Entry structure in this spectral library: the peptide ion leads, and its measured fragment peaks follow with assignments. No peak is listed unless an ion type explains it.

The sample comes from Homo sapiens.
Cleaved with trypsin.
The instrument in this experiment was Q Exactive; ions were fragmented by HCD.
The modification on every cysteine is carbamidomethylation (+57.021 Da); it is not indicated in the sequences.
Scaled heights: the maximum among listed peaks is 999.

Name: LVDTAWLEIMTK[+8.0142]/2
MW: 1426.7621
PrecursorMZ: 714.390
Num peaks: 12
104.053 98 imm M
137.116 82 y1-H2O+
155.127 121 y1+
159.091 706 imm W
185.164 999 a2+
213.159 141 b2+
256.174 109 y2+
328.186 136 b3+
500.302 229 y4+
629.343 132 y5+
742.424 93 y6+
1215.607 89 y10+
Reliability: high, 99%

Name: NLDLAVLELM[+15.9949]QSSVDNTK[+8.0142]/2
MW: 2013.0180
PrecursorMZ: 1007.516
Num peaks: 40
101.071 123 imm Q
102.055 102 imm E
137.116 181 y1-H2O+
155.128 154 y1+
171.112 96 internal AV
185.128 150 internal LA
185.164 95 internal VL-CO
200.139 419 a2+
201.123 135 internal LD-CO
211.107 185 b2-NH3+
213.159 97 internal VL
216.098 103 internal QS
228.134 999 b2+
229.118 195 internal LD
256.175 164 y2+
300.155 301 internal DLA
342.204 105 internal LDL
343.161 655 b3+
370.216 175 y3+
399.224 101 internal DLAV
456.245 300 b4+
485.243 347 y4+
510.250 120 b5-NH3+
527.281 473 b5+
584.308 120 y5+
609.320 89 b6-NH3+
626.349 233 b6+
671.346 222 y6+
758.375 219 y7+
869.403 111 y8-NH3+
886.431 138 y8+
969.467 126 y9-CH4SO+
1033.460 164 y9+
1082.557 134 y10-CH4SO+
1146.548 167 y10+
1211.594 170 y11-CH4SO+
1275.581 175 y11+
1324.677 227 y12-CH4SO+
1388.672 208 y12+
1487.749 107 y13+
Reliability: high, 99%

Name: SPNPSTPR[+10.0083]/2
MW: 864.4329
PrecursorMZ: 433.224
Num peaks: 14
157.097 396 a2+
167.081 98 b2-H2O+
184.108 142 internal PN-CO
185.092 240 b2+
185.127 160 y1+
212.103 259 internal PN
281.123 29 b3-H2O+
282.108 74 b3-NH3+
282.180 131 y2+
284.159 166 y5++
383.228 42 y3+
470.259 187 y4+
567.312 999 y5+
681.354 262 y6+
Reliability: high, 99%